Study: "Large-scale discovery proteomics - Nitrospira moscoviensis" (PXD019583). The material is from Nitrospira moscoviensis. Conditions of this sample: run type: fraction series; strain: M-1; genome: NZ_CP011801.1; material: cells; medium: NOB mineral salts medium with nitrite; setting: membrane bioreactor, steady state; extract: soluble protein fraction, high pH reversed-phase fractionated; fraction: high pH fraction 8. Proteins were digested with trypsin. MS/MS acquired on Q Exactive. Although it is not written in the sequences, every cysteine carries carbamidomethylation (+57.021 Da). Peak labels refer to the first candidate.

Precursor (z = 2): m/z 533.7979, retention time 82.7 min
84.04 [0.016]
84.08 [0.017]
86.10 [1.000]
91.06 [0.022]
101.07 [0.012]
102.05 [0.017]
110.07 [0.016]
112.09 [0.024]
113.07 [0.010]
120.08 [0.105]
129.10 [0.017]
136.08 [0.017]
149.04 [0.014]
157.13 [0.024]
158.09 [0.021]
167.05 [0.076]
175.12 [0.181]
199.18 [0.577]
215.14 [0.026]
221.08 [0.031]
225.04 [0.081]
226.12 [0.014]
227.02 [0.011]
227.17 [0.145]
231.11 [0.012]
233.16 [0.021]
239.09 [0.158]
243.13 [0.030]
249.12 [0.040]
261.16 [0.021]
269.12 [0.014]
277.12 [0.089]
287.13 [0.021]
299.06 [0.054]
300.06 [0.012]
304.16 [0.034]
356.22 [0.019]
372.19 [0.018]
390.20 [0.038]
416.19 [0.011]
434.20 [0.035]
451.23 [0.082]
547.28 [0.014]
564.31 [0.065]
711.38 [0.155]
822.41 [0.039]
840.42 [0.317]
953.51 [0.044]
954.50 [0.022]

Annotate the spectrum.
y1 at 175.12; y2 at 304.16; y3 at 451.23; y4 at 564.31; y5 at 711.38; y6 at 840.42; y7 at 953.51; b2 at 227.17; b3 at 356.22; y1-NH3 at 158.09; y2-NH3 at 287.13; y3-NH3 at 434.20; y4-NH3 at 547.28; y6-H2O at 822.41; a2 at 199.18; IE-CO internal at 215.14; FL-CO internal at 233.16; IE internal at 243.13; EF-CO internal at 249.12; FL internal at 261.16; EF internal at 277.12; IEF-H2O internal at 372.19; IEF internal at 390.20; imm. E-H2O at 84.04; imm. L/I at 86.10; imm. E at 102.05; imm. R-NH3 at 112.09; imm. F at 120.08

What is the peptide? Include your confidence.
LIEFLFER - confident, 99%